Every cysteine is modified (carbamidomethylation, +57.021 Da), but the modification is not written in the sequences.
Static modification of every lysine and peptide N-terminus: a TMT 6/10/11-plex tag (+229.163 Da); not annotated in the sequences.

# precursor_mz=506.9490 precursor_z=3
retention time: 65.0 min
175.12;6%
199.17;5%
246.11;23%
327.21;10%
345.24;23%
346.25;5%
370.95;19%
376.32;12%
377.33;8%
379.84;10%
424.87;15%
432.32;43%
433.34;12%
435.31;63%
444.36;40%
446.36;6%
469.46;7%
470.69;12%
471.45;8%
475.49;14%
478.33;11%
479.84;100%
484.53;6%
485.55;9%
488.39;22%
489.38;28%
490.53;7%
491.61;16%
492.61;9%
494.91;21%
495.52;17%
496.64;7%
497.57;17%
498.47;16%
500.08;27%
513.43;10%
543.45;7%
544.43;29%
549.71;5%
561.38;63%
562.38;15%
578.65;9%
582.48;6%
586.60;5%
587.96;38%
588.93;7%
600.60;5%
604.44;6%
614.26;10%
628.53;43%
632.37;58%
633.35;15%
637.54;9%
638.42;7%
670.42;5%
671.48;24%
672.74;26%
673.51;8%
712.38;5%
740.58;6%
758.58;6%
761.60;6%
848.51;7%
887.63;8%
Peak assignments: [(175.12, "y1 +R"), (246.11, "y2 +A"), (345.24, "y3 +V"), (432.32, "y4 +S"), (561.38, "y5 +E"), (632.37, "y6 +A"), (848.51, "y8 +SE"), (424.87, "y8 2+"), (513.43, "b3 +VAI"), (671.48, "b5 +SA"), (758.58, "b6 +S"), (379.84, "b6 2+"), (887.63, "b7 +E"), (444.36, "b7 2+"), (479.84, "b8 2+ +A"), (544.43, "b9 2+ +E"), (587.96, "b10 2+ +S"), (637.54, "b11 2+ +V"), (327.21, "y3-H2O"), (494.91, "y10-H2O 2+"), (582.48, "b4-H2O"), (740.58, "b6-H2O"), (370.95, "b6-H2O 2+"), (435.31, "b7-H2O 2+"), (628.53, "b11-H2O 2+"), (433.34, "y4 M+1"), (562.38, "y5 M+1"), (633.35, "y6 M+1")]
Best match: VAISASEAESVAR [0.99]
Chemical formula: C61[13C]4H112N17[15N]O23 | Precursor error: -0.0 ppm | Bonds covered: 9 of 12 | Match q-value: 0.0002 | Precursor neutral mass: 1517.825 Da | Order not shown by the fragments: V1-I3, S4-A5

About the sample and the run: Species: Synechococcus elongatus PCC 7942 = FACHB-805. Recorded for this sample: strain: PCC 7942; time: dawn; extract: soluble supernatant fraction. The protein sample was treated with trypsin for digestion. How were the spectra acquired? On Orbitrap Fusion Lumos, using CID. Low-resolution MS/MS; allow 0.5 m/z on fragment masses.